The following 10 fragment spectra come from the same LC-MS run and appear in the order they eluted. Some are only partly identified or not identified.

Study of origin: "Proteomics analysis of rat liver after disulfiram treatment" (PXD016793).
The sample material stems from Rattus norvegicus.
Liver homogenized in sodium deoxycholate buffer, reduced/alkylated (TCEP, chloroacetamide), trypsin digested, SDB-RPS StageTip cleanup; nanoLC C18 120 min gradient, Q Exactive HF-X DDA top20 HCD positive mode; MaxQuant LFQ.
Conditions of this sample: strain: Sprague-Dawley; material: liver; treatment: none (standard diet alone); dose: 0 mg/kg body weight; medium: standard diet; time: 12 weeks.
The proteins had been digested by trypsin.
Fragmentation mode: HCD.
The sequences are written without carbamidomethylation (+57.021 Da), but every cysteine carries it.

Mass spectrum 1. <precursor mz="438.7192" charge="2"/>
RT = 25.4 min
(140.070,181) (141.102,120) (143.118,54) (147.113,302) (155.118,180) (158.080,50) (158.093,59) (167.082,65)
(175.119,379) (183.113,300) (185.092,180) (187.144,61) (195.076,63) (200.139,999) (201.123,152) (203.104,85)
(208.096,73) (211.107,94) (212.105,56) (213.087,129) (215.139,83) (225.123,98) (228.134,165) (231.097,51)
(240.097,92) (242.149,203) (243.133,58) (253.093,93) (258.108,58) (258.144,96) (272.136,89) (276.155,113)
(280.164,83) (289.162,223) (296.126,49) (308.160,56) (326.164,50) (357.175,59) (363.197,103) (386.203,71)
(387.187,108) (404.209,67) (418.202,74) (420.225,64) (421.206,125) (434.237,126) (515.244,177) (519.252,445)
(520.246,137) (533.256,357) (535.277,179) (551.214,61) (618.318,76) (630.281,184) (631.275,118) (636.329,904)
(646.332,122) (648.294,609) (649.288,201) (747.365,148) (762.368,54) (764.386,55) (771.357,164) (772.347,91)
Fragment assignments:
y1: 147.113
a2: 203.104
b2-H2O: 213.087
b2: 231.097
y2-H2O: 258.144
y2: 276.155
y3-H2O: 386.203
y3-NH3: 387.187
y3: 404.209
y4-H2O: 515.244
y4: 533.256
Assignment: ETIEQEK, highly likely
PTMs: none | Molecular formula: C36H61N9O16 | Calculated mass: 875.4236 Da | Mass error: +0.3 ppm
Likely co-fragmented peptide: LQTTATSR (2+, m/z 439.24): y1 175.119, b2 242.149, y3 363.197, y4 434.237, y6 636.329, y7 764.386

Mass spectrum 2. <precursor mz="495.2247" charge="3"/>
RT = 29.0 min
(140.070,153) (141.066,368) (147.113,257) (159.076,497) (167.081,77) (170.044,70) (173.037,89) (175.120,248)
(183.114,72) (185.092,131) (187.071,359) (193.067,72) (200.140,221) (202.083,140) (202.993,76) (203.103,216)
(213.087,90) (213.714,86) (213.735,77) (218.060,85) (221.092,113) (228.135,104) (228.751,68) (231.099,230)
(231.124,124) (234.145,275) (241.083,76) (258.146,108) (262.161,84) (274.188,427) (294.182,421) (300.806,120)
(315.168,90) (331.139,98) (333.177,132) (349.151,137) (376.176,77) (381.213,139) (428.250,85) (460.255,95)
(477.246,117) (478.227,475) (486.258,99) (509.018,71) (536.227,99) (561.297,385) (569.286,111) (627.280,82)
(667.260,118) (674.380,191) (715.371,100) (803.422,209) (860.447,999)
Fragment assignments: -
Assignment: no reliable match

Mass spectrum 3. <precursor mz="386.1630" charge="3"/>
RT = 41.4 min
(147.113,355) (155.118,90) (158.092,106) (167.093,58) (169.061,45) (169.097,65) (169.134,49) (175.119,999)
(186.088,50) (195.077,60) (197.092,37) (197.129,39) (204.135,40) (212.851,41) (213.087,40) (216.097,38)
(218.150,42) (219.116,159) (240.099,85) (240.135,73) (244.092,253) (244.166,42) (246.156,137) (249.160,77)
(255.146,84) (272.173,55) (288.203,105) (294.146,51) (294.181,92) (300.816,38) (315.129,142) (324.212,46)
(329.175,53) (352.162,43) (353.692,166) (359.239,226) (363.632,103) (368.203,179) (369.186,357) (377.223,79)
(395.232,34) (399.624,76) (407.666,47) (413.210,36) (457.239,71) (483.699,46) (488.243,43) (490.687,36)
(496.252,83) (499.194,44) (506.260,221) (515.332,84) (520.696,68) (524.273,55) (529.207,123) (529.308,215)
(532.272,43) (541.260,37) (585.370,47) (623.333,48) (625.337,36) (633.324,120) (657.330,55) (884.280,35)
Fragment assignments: -
Assignment: no confident match

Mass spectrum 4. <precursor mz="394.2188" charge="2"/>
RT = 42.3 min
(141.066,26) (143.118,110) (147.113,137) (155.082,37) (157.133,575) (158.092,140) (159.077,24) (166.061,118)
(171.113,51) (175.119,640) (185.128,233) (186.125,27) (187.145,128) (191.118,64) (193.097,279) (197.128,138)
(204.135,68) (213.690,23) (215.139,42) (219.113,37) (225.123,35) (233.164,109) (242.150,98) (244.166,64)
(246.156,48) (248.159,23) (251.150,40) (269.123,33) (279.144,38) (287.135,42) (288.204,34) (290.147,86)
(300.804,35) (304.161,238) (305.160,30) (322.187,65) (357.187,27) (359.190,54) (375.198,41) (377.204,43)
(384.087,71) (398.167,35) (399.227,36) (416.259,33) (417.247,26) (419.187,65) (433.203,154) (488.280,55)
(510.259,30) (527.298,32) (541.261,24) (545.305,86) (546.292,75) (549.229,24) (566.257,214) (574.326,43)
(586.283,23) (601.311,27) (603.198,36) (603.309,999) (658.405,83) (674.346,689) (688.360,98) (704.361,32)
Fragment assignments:
internal GI-CO: 143.118
a2: 157.133
y1-NH3: 158.092
internal GI: 171.113
y1: 175.119
b2: 185.128
b3: 242.150
y2-NH3: 287.135
y2: 304.161
y3: 433.203
y4: 546.292
y5-NH3: 586.283
y5: 603.309
y6: 674.346
Assignment: LAGIEER, highly likely
PTMs: none | Molecular formula: C33H58N10O12 | Calculated mass: 786.4236 Da | Mass error: -0.7 ppm | Protein's organism: Rattus norvegicus

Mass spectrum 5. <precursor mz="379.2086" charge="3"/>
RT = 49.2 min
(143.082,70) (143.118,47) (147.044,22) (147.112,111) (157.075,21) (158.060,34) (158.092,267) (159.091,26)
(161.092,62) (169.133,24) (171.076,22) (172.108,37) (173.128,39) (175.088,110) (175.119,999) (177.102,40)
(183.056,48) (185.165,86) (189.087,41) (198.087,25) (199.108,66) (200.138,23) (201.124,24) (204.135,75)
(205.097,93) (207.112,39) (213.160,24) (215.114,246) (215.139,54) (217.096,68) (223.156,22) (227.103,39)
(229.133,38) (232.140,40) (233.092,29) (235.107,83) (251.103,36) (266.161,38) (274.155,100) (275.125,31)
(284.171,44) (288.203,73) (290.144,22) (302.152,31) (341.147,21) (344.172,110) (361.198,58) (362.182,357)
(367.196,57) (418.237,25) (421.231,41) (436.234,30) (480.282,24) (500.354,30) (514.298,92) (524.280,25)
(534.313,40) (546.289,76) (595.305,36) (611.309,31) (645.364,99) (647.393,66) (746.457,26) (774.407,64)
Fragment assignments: -
Assignment: no reliable match

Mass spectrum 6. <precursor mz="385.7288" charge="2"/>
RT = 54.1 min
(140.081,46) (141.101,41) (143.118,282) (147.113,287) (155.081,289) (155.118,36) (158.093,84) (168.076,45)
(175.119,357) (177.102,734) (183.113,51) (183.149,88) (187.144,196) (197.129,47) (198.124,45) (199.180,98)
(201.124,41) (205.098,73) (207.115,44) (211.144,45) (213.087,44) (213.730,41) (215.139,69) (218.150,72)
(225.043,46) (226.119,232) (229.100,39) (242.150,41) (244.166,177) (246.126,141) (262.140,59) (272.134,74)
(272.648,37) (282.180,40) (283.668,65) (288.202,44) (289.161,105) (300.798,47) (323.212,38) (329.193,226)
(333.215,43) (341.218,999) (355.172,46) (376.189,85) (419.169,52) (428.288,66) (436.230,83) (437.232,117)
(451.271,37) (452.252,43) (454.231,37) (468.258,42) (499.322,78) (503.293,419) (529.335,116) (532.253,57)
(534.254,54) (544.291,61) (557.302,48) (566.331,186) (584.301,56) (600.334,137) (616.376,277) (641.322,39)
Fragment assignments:
b2: 155.081
y1-NH3: 158.093
y1: 175.119
y2: 288.202
y4: 503.293
y5: 616.376
Assignment: GPLSQLR, about even; alternatively PGLASGLR, less likely

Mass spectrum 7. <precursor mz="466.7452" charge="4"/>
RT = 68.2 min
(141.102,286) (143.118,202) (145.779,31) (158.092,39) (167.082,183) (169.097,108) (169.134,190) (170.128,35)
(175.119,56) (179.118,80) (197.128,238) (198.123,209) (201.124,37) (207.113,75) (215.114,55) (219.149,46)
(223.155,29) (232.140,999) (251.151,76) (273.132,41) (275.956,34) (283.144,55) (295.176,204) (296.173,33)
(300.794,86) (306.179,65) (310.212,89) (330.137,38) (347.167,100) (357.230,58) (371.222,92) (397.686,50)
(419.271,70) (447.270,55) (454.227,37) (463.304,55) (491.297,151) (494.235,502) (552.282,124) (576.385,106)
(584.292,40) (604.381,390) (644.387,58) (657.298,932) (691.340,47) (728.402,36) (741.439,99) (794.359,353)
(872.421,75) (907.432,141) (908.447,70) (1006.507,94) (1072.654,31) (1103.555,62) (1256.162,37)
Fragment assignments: -
Assignment: unknown

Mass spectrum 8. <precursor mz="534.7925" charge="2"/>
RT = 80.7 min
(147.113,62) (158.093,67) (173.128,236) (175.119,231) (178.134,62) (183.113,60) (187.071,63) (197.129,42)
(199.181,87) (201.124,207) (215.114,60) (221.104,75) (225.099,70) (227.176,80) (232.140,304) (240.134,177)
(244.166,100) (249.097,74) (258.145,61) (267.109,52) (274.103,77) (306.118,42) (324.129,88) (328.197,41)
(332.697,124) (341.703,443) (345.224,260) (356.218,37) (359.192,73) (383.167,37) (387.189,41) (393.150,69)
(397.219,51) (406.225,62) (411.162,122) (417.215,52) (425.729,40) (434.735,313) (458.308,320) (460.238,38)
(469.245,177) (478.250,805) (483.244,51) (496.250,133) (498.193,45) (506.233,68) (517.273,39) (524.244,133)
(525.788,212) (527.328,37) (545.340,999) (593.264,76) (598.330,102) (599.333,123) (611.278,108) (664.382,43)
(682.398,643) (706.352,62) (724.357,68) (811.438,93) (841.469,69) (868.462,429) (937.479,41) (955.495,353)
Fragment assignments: -
Assignment: none found

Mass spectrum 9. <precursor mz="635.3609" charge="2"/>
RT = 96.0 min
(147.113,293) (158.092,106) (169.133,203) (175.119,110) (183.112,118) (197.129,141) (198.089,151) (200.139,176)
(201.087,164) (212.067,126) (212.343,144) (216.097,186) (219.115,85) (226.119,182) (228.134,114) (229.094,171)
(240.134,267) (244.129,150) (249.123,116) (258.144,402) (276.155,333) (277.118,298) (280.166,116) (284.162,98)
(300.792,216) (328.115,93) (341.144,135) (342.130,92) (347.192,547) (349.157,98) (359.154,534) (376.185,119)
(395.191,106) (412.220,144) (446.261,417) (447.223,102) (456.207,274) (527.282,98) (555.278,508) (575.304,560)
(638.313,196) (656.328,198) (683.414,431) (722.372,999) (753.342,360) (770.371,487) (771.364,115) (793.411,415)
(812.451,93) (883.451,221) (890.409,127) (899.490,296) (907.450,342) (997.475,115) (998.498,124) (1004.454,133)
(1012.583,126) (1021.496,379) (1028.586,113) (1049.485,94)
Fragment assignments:
y1-NH3: 158.092
y1: 175.119
b3-H2O: 240.134
b3: 258.144
y6: 683.414
y7: 812.451
y8: 899.490
y9: 1012.583
Assignment: GSLLSEPAIQVR, highly likely
PTMs: none | Molecular formula: C55H96N16O18 | Calculated mass: 1268.7089 Da | Mass error: -1.3 ppm | Protein's organism: Rattus norvegicus
Likely co-fragmented peptide: KDDPVTNLNNAFEVAEK (3+, m/z 635.32): y1 147.113, b2 244.129, y2 276.155, y3 347.192, b3 359.154, y4 446.261, b4 456.207, b5 555.278, y5 575.304, y6 722.372, y7 793.411, b8 883.451, y8 907.450, y9 1021.496

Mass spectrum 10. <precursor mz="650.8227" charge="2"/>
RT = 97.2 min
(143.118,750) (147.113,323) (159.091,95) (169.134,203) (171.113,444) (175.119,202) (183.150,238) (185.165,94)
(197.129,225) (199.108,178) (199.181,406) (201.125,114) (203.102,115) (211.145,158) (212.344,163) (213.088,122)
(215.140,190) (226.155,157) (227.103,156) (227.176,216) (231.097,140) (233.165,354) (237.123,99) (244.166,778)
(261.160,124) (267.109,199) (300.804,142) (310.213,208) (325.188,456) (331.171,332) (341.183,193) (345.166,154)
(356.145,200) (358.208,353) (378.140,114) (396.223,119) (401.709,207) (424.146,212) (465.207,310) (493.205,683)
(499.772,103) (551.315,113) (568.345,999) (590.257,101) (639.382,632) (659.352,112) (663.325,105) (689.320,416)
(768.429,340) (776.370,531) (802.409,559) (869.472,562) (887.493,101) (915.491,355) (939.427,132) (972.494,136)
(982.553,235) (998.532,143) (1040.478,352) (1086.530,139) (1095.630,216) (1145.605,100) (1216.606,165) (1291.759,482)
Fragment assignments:
y1: 175.119
a2: 233.165
b2: 261.160
y6: 776.370
y7: 939.427
y8: 1040.478
Assignment: FITYPFDQNR, more likely than not